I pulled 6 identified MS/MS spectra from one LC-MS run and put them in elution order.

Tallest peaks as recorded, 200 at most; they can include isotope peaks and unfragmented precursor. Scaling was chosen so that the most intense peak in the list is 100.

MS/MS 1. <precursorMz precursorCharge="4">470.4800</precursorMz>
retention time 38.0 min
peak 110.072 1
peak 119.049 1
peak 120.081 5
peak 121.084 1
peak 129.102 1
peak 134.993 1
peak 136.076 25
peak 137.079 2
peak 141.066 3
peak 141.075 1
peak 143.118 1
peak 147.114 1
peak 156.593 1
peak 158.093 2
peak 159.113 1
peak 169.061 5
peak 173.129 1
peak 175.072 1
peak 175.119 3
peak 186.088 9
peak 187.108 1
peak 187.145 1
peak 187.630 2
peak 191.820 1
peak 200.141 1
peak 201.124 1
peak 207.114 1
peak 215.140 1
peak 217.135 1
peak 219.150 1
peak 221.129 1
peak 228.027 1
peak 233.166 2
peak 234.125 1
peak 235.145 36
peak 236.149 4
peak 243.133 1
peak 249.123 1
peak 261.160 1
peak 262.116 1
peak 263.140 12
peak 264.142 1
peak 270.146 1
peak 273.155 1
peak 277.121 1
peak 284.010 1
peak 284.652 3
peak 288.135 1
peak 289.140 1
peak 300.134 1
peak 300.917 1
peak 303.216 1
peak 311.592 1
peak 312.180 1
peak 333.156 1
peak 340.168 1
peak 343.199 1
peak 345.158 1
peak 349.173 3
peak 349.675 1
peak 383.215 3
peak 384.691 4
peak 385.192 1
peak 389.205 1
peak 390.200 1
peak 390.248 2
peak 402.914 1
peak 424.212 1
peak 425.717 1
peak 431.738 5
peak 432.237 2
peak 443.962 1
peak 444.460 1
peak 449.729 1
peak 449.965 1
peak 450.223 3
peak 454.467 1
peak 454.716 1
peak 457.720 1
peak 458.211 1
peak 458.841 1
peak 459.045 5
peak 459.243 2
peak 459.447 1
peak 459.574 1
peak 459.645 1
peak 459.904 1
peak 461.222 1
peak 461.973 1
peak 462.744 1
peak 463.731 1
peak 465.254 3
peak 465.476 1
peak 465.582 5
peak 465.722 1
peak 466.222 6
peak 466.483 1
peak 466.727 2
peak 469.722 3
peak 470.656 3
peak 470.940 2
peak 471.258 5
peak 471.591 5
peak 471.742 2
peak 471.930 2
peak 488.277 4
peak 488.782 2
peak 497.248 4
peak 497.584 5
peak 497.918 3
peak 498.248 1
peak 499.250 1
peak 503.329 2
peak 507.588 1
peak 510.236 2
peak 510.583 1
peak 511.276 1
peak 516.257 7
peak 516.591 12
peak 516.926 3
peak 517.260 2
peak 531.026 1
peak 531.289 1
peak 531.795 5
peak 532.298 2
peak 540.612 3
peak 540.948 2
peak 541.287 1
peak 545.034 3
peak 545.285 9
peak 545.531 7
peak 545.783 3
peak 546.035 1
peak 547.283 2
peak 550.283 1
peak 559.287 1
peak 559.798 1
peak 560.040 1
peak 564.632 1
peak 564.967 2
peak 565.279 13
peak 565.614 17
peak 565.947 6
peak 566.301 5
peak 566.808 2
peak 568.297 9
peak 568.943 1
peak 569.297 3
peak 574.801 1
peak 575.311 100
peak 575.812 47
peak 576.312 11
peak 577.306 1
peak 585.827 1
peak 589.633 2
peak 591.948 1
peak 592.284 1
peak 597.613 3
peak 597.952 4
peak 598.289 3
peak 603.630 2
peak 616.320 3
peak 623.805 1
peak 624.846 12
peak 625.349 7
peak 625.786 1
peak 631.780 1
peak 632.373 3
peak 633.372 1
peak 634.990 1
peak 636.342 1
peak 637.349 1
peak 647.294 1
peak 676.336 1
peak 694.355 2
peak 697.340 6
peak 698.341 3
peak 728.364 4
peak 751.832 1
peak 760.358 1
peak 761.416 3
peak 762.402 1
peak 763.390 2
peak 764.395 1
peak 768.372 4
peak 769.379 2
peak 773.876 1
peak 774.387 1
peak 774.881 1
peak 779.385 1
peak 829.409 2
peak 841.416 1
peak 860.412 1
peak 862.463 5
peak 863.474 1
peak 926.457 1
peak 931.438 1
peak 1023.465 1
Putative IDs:
* ANFGSRPFAYAEGQAHR - 0.99
Precursor error: -0.7 ppm
Precursor neutral mass: 1877.891 Da
Peak identities: 175.119 = y1+, 312.180 = y2+, 156.593 = y2++, 383.215 = y3+, 511.276 = y4+, 568.297 = y5+, 284.652 = y5++, 697.340 = y6+, 349.173 = y6++, 768.372 = y7+, 384.691 = y7++, 931.438 = y8+, 466.222 = y8++, 623.805 = y11++, 497.248 = y13+++, 773.876 = y14++, 516.257 = y14+++, 565.279 = y15+++, 424.212 = y15++++, 186.088 = b2+, 333.156 = b3+, 340.168 = y6-H2O++, 169.061 = b2-NH3+, 860.412 = b8-NH3+, 158.093 = a2+, 110.072 = imm. H, 120.081 = imm. F, 136.076 = imm. Y, 121.084 = imm. F iso1, 137.079 = imm. Y iso1, 349.675 = y6++ iso1, 385.192 = y7++ iso1, 466.727 = y8++ iso1, 497.584 = y13+++ iso1, 497.918 = y13+++ iso2, 498.248 = y13+++ iso3, 516.591 = y14+++ iso1, 516.926 = y14+++ iso2, 517.260 = y14+++ iso3, 565.614 = y15+++ iso1, 565.947 = y15+++ iso2, 569.297 = y5+ iso1, 698.341 = y6+ iso1, 769.379 = y7+ iso1

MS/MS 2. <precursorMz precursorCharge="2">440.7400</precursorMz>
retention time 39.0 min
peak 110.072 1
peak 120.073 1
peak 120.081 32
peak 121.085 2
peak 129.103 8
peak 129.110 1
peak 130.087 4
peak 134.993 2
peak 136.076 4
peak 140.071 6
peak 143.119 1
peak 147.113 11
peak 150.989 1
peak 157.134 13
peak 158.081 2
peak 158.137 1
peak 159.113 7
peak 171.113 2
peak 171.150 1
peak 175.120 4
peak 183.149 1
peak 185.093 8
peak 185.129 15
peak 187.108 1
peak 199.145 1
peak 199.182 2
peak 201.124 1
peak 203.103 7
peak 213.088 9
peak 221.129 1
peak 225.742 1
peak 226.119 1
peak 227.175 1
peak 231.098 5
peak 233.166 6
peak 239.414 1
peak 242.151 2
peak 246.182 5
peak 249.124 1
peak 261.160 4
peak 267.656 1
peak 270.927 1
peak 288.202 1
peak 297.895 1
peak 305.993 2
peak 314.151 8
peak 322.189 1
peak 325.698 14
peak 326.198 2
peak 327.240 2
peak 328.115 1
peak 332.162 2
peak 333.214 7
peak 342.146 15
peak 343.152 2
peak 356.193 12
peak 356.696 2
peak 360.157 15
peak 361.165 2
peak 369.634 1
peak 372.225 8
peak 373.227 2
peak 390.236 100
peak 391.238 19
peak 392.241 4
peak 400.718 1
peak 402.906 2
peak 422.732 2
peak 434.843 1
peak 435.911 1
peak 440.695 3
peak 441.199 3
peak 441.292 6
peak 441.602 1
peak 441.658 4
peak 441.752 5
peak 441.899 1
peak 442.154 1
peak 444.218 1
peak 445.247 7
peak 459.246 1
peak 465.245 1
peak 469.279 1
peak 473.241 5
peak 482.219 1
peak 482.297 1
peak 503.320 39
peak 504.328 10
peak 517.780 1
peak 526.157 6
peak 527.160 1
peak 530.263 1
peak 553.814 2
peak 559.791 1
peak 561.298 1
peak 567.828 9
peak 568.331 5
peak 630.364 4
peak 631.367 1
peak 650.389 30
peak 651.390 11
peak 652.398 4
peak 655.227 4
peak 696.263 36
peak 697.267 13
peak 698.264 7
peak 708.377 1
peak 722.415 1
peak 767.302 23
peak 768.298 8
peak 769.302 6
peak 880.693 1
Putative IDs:
* ETFLGSVK - 0.90
Precursor error: -5.4 ppm
Precursor neutral mass: 879.465 Da
Peak identities: 147.113 = y1+, 246.182 = y2+, 333.214 = y3+, 390.236 = y4+, 503.320 = y5+, 650.389 = y6+, 325.698 = y6++, 231.098 = b2+, 129.103 = y1-H2O+, 130.087 = y1-NH3+, 372.225 = y4-H2O+, 187.108 = y4-NH3++, 213.088 = b2-H2O+, 360.157 = b3-H2O+, 473.241 = b4-H2O+, 530.263 = b5-H2O+, 203.103 = a2+, 143.119 = LG-CO internal, 171.113 = LG internal, 221.129 = TF-CO internal, 233.166 = FL-CO internal, 249.124 = TF internal, 261.160 = FL internal, 120.081 = imm. F, 121.085 = imm. F iso1, 326.198 = y6++ iso1, 373.227 = y4-H2O+ iso1, 391.238 = y4+ iso1, 392.241 = y4+ iso2, 504.328 = y5+ iso1, 651.390 = y6+ iso1, 652.398 = y6+ iso2

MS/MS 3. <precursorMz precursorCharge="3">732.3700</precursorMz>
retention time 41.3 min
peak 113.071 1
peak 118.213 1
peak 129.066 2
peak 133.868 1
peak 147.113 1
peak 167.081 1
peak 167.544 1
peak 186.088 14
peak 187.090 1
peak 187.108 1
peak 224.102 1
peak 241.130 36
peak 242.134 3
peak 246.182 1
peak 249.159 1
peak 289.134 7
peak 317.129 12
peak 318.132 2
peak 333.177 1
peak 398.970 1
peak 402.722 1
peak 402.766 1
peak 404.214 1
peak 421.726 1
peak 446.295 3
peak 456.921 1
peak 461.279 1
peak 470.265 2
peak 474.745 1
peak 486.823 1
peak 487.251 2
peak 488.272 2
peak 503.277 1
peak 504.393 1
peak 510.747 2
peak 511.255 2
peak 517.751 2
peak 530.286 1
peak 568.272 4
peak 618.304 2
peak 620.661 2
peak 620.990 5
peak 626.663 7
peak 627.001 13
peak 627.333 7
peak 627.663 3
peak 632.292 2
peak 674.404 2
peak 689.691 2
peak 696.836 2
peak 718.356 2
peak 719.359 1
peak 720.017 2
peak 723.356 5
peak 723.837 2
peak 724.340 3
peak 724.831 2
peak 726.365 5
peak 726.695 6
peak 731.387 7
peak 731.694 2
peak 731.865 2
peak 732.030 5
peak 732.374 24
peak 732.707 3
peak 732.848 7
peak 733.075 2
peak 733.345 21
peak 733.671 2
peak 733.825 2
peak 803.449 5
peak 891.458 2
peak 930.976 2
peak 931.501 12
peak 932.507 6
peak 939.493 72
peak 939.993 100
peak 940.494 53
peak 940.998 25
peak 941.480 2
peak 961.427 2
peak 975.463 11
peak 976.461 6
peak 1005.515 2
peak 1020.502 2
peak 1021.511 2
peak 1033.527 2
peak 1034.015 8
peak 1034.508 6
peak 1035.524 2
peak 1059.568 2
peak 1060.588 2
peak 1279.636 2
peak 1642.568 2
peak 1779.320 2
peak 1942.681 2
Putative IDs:
* GAGMPGQHGQITQQELDTVVK at M+1 - 0.90
Precursor neutral mass: 2194.088 Da (M+1 peak)
Peak identities: 147.113 = y1+, 246.182 = y2+, 446.295 = y4+, 674.404 = y6+, 803.449 = y7+, 931.501 = y8+, 1059.568 = y9+, 530.286 = y9++, 939.493 = y17++, 1033.527 = y19++, 129.066 = b2+, 186.088 = b3+, 317.129 = b4+, 517.751 = b11++, 568.272 = b12++, 632.292 = b13++, 930.976 = y17-NH3++, 289.134 = a4+, 726.365 = precursor-NH3+++, 187.090 = b3+ iso1, 318.132 = b4+ iso1, 726.695 = precursor-NH3+++ iso1, 932.507 = y8+ iso1, 939.993 = y17++ iso1, 940.494 = y17++ iso2, 940.998 = y17++ iso3

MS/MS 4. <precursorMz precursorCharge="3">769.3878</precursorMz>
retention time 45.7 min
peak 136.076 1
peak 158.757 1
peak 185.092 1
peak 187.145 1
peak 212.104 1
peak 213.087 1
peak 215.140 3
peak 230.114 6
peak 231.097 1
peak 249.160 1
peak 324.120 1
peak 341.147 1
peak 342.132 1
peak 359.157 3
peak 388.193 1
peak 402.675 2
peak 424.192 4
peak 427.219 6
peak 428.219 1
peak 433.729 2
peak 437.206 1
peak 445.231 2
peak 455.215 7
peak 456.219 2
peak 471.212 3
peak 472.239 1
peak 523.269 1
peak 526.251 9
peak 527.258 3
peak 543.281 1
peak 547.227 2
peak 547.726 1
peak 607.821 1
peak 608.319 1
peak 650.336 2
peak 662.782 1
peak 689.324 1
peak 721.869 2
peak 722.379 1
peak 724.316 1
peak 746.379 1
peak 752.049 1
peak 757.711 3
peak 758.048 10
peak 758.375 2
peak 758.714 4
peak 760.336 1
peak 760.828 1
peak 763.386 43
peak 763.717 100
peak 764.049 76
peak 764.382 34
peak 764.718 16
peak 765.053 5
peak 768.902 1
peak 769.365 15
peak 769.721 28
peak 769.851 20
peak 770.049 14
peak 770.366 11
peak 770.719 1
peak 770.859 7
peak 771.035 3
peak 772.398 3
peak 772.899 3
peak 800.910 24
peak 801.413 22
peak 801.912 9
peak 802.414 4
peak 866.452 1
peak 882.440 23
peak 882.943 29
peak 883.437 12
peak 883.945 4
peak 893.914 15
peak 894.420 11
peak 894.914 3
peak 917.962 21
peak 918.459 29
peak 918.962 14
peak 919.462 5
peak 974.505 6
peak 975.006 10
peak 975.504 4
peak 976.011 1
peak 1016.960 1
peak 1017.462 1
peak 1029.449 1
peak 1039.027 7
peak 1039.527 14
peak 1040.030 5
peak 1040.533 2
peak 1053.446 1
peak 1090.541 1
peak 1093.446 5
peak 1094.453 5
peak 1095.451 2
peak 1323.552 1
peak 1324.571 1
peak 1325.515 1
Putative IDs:
* QTEIAYGTLDSGSTKEFFRR - 0.90
Precursor error: +3.3 ppm
Precursor neutral mass: 2305.142 Da
Peak identities: 607.821 = y10++, 721.869 = y12++, 772.398 = y13++, 800.910 = y14++, 882.440 = y15++, 917.962 = y16++, 974.505 = y17++, 1039.027 = y18++, 230.114 = b2+, 359.157 = b3+, 472.239 = b4+, 543.281 = b5+, 212.104 = b2-H2O+, 213.087 = b2-NH3+, 341.147 = b3-H2O+, 342.132 = b3-NH3+, 455.215 = b4-NH3+, 526.251 = b5-NH3+, 689.324 = b6-NH3+, 763.386 = precursor-H2O+++, 763.717 = precursor-NH3+++, 187.145 = TL-CO internal, 215.140 = TL internal, 231.097 = TE internal, 136.076 = imm. Y, 456.219 = b4-NH3+ iso1, 527.258 = b5-NH3+ iso1, 608.319 = y10++ iso1, 764.049 = precursor-NH3+++ iso1, 764.382 = precursor-NH3+++ iso2, 764.718 = precursor-NH3+++ iso3, 772.899 = y13++ iso1, 801.413 = y14++ iso1, 801.912 = y14++ iso2, 802.414 = y14++ iso3, 882.943 = y15++ iso1, 918.459 = y16++ iso1, 918.962 = y16++ iso2, 919.462 = y16++ iso3, 975.006 = y17++ iso1, 975.504 = y17++ iso2, 976.011 = y17++ iso3, 1039.527 = y18++ iso1, 1040.030 = y18++ iso2, 1040.533 = y18++ iso3

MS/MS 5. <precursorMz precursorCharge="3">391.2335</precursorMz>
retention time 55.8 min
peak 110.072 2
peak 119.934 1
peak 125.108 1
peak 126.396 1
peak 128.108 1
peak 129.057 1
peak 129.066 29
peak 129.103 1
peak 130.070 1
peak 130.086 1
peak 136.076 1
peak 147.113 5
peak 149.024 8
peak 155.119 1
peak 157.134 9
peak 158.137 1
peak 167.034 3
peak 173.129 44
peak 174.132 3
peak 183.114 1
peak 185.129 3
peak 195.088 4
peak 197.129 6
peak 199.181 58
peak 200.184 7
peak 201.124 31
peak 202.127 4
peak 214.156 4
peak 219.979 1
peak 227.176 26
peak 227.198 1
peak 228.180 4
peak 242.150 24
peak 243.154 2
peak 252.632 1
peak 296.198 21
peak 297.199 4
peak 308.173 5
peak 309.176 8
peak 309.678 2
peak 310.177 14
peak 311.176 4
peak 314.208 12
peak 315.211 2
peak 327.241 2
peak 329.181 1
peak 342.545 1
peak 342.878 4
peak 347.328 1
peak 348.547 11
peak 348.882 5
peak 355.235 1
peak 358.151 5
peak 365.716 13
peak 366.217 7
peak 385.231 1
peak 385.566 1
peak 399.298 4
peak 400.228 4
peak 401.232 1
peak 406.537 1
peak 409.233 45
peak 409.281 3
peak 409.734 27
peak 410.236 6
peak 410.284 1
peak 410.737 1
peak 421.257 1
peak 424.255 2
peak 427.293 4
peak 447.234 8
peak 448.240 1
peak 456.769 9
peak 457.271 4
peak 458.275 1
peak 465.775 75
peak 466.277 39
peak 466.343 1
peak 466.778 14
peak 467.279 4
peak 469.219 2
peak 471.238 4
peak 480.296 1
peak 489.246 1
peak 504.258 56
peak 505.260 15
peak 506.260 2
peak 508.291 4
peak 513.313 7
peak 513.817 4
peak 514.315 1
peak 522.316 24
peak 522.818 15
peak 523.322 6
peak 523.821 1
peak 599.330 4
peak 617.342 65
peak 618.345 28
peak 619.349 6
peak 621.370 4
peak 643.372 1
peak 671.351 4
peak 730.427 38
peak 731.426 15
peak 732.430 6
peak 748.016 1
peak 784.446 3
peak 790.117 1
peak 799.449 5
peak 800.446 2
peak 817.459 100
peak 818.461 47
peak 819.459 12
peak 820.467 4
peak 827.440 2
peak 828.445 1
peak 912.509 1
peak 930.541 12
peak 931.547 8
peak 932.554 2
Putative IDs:
* GAILSLLGHYK - 0.99
Precursor error: +2.2 ppm
Precursor neutral mass: 1170.679 Da
Peak identities: 147.113 = y1+, 310.177 = y2+, 447.234 = y3+, 504.258 = y4+, 252.632 = y4++, 617.342 = y5+, 309.176 = y5++, 730.427 = y6+, 365.716 = y6++, 817.459 = y7+, 409.233 = y7++, 930.541 = y8+, 465.775 = y8++, 522.316 = y9++, 348.547 = y9+++, 129.066 = b2+, 242.150 = b3+, 355.235 = b4+, 129.103 = y1-H2O+, 130.086 = y1-NH3+, 799.449 = y7-H2O+, 400.228 = y7-H2O++, 456.769 = y8-H2O++, 513.313 = y9-H2O++, 424.255 = b5-H2O+, 214.156 = a3+, 327.241 = a4+, 385.231 = precursor-H2O+++, 157.134 = AI-CO internal, 173.129 = LS-CO internal, 183.114 = LS-H2O internal, 185.129 = AI internal, 195.088 = GH internal, 199.181 = IL-CO internal, 201.124 = LS internal, 227.176 = IL internal, 296.198 = ILS-H2O internal, 308.173 = LGH internal, 314.208 = ILS internal, 358.151 = GHY internal, 421.257 = LLGH internal, 427.293 = ILSL internal, 471.238 = LGHY internal, 110.072 = imm. H, 136.076 = imm. Y, 130.070 = b2+ iso1, 158.137 = AI-CO internal iso1, 174.132 = LS-CO internal iso1, 200.184 = IL-CO internal iso1, 202.127 = LS internal iso1, 228.180 = IL internal iso1, 243.154 = b3+ iso1, 297.199 = ILS-H2O internal iso1, 309.678 = y5++ iso1, 315.211 = ILS internal iso1, 348.882 = y9+++ iso1, 366.217 = y6++ iso1, 385.566 = precursor-H2O+++ iso1, 409.734 = y7++ iso1, 410.236 = y7++ iso2, 410.737 = y7++ iso3, 448.240 = y3+ iso1, 457.271 = y8-H2O++ iso1, 466.277 = y8++ iso1, 466.778 = y8++ iso2, 467.279 = y8++ iso3, 505.260 = y4+ iso1, 506.260 = y4+ iso2, 513.817 = y9-H2O++ iso1, 514.315 = y9-H2O++ iso2, 522.818 = y9++ iso1, 523.322 = y9++ iso2, 523.821 = y9++ iso3, 618.345 = y5+ iso1, 619.349 = y5+ iso2, 731.426 = y6+ iso1, 732.430 = y6+ iso2, 800.446 = y7-H2O+ iso1, 818.461 = y7+ iso1, 819.459 = y7+ iso2, 820.467 = y7+ iso3, 931.547 = y8+ iso1, 932.554 = y8+ iso2

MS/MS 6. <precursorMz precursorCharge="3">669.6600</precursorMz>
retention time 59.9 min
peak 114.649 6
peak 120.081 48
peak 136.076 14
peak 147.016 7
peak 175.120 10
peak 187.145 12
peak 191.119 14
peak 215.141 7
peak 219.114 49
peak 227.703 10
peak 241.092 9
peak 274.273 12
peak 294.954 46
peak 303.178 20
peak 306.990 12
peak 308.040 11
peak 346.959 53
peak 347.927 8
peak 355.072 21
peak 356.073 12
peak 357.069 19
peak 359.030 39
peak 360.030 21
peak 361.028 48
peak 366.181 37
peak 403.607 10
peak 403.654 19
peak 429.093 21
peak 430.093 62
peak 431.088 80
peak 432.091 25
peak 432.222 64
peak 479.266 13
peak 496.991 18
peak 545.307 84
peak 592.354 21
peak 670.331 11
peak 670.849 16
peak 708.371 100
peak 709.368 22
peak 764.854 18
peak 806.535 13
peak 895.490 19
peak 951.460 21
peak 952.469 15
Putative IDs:
* FAFLLESTM(ox)NEYIEQR - 0.99
Precursor error: +6.3 ppm
Precursor neutral mass: 2005.958 Da
Peak identities: 175.120 = y1+, 303.178 = y2+, 432.222 = y3+, 545.307 = y4+, 708.371 = y5+, 951.460 = y7+, 764.854 = y12++, 219.114 = b2+, 366.181 = b3+, 479.266 = b4+, 592.354 = b5+, 191.119 = a2+, 120.081 = imm. F, 136.076 = imm. Y, 709.368 = y5+ iso1, 952.469 = y7+ iso1

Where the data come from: Derived from Homo sapiens. The proteins had been digested by trypsin. The peptide ions were fragmented by HCD.